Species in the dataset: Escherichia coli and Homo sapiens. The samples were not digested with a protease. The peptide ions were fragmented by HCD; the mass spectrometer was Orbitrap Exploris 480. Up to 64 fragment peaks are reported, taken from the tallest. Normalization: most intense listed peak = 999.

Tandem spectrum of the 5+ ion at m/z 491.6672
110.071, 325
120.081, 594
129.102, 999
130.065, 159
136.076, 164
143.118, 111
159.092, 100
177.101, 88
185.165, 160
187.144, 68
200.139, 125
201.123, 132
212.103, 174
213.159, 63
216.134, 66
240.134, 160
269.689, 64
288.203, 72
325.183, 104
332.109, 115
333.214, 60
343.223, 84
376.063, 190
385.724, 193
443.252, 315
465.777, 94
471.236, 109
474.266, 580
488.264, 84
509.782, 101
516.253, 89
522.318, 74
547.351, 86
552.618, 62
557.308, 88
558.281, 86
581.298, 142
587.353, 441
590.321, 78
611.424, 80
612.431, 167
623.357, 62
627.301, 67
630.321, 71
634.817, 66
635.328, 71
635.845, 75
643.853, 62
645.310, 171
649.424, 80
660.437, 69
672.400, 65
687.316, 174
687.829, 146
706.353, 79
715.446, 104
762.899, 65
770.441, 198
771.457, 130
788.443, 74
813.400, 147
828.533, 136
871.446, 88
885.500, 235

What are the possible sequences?
PNIKIFSGSSHQDLSQKIADRL (confidence 0.99)

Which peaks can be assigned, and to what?
120.081: immonium F
474.266: y4
587.353: y5
110.071: immonium H
212.103: b2
581.298: y16^3+
471.236: b13^3+
715.446: y6
325.183: b3
465.777: y8^2+
871.446: y16^2+
488.264: p-17^5+
706.353: b13^2+
522.318: y9^2+
288.203: y2
630.321: y17^3+
762.899: b14^2+
643.853: y11^2+

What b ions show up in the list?
b2, b3, b13 and b14.

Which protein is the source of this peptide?
Ribose-phosphate pyrophosphokinase 1 (PRPS1, P60891, Homo sapiens), residues 2 to 23; the same sequence is also encoded elsewhere (other genes: 1).